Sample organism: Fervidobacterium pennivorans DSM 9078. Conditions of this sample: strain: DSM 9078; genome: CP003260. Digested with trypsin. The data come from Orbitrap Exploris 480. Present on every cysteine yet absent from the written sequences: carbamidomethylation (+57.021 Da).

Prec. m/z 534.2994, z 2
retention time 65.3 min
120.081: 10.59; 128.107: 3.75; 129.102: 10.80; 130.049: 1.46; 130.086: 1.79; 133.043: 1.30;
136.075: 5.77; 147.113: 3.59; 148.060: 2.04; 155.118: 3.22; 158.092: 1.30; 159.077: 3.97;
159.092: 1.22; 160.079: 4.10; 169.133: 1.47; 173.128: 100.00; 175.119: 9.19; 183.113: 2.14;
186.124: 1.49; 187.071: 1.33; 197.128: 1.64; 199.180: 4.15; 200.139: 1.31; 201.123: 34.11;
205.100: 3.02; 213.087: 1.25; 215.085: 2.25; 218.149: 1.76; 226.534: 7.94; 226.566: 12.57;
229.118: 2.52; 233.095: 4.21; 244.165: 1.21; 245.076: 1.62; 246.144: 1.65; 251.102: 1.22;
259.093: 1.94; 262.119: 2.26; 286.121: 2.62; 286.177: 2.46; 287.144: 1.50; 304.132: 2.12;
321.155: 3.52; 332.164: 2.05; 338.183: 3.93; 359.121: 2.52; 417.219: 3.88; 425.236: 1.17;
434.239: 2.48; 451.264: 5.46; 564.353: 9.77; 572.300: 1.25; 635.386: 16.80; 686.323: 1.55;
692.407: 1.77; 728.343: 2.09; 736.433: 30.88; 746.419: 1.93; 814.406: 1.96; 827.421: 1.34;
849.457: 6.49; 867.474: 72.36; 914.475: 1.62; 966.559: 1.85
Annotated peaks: y1 +R 175.119, y2 +Y 338.183, y3 +I 451.264, y4 +L 564.353, y5 +A 635.386, y6 +T 736.433, y7 +M 867.474, y7++ 434.239, b2 +TV 201.123, b3 +M 332.164, y1-NH3 158.092, y2-NH3 321.155, y7-H2O 849.457, y7-H2O++ 425.236, b2-H2O 183.113, a2 173.128, int MT-CO 205.100, int MT-H2O 215.085, int MT 233.095, int MTA-H2O 286.121, int TAL 286.177, int MTA 304.132, int MTAL 417.219, imm Y 136.075
Candidate sequences:
- TVMTALIYR | 99%
Share of listed intensity explained: 74% | Cleavages seen: 7 of 8 | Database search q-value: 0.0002 | Order not fixed by the main ion series: T1-V2